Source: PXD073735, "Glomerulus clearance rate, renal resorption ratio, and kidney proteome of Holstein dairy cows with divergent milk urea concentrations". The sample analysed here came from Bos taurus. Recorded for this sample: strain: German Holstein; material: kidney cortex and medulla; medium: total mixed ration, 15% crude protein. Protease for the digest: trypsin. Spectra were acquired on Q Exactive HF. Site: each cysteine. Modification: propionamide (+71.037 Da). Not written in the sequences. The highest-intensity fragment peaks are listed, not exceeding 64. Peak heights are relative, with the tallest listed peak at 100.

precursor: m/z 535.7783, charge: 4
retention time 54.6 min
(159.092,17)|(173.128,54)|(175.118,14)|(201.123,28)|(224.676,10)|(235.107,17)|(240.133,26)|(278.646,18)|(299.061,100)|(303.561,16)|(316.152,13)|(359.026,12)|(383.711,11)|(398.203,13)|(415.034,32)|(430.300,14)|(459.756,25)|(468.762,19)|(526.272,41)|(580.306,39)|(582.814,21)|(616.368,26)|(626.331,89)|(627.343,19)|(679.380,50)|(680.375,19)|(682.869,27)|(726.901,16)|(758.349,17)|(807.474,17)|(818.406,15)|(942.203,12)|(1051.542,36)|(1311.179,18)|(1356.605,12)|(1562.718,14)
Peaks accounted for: 159.092 imm(W), 173.128 internal SL-CO, 175.118 y1, 201.123 internal SL, 240.133 b2-H2O, 398.203 b4-H2O, 459.756 y7-H2O 2+, 468.762 y7 2+, 526.272 y8 2+, 580.306 y4, 582.814 y9 2+, 626.331 y10 2+, 679.380 y5, 682.869 y11 2+, 758.349 b7-H2O, 807.474 y6, 1051.542 y8
First choice: EKASWSSLSIDEKVELYR
Confidence: 0.99
Bonds covered: 9 of 17
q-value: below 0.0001
Protein: Cytochrome c oxidase subunit 4 isoform 1, mitochondrial (COX4I1, P00423)
Location: 66-83
Organism: Bos taurus
Residues the ladder does not order: E1-S7, E15-Y17